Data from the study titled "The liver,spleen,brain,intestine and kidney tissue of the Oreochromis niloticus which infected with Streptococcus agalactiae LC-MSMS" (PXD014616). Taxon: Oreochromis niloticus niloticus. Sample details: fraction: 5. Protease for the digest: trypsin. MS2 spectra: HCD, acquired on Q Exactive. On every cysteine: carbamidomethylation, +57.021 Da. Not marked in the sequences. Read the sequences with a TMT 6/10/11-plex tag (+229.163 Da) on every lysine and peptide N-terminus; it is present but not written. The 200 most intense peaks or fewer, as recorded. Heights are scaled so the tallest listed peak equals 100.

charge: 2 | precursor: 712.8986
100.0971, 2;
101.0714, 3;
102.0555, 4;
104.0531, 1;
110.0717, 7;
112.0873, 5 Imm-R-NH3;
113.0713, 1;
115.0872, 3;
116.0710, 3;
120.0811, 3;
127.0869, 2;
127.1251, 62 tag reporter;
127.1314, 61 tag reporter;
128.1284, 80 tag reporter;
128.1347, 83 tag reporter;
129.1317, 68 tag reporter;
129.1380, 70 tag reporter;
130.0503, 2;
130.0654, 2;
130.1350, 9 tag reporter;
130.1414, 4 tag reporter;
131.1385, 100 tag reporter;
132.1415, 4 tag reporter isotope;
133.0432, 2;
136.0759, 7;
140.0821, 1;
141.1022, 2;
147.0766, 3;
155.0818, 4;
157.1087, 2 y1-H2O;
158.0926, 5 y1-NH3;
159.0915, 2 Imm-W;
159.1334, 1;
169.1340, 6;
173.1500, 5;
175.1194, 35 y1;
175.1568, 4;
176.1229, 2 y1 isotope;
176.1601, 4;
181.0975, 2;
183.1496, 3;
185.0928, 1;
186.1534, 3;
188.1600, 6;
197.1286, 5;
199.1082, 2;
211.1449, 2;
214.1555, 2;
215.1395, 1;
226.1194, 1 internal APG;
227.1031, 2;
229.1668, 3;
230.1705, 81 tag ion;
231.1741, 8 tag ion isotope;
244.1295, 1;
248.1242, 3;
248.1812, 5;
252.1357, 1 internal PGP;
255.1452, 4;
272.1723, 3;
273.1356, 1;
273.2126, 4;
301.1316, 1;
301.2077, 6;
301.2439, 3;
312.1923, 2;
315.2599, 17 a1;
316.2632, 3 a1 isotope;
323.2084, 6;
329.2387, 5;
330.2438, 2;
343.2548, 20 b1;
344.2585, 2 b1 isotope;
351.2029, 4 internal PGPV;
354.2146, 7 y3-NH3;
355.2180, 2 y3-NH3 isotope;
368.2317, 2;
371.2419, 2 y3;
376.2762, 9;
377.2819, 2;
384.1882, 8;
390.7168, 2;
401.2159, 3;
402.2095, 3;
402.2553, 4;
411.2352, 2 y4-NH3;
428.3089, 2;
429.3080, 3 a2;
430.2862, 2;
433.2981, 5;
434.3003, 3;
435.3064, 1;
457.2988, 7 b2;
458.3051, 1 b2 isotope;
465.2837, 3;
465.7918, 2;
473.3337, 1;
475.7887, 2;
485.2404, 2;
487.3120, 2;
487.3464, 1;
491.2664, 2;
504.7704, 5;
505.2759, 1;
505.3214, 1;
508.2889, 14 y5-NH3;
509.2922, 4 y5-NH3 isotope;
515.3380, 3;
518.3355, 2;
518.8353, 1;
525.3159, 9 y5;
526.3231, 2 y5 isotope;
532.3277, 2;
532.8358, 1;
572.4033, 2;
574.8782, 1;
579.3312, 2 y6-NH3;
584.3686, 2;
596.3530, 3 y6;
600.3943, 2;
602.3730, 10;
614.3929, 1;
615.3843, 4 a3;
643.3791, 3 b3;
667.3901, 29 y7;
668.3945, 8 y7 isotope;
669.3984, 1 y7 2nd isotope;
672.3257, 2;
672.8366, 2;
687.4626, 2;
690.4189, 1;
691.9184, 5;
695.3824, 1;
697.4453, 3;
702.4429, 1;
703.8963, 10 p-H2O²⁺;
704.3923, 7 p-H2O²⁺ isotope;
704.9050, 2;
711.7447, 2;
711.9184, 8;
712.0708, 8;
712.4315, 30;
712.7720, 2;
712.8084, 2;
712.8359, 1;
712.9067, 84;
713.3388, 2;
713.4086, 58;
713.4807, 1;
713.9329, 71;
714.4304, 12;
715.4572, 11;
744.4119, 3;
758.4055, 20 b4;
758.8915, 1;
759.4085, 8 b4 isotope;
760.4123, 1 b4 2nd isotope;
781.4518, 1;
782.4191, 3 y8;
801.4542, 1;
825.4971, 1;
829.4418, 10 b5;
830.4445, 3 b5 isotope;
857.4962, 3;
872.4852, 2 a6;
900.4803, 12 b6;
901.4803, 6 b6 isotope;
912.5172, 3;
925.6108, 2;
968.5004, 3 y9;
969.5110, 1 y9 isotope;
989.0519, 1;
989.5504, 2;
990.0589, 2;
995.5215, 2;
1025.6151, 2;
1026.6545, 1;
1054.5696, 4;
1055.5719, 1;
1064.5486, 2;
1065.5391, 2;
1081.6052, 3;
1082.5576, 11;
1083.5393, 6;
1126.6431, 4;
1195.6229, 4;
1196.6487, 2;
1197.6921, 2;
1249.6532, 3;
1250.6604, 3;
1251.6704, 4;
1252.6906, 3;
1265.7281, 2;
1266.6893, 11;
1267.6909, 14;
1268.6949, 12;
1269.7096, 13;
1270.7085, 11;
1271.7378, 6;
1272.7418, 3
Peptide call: LNWDAAPGPVR
Match confidence: 99%
Molecular formula: C62[13C]4H102N17[15N]O17; Calculated monoisotopic mass: 1423.7775 Da; Mass error: +3.6 ppm; Explained intensity: 57%; Protein's organism: Oreochromis niloticus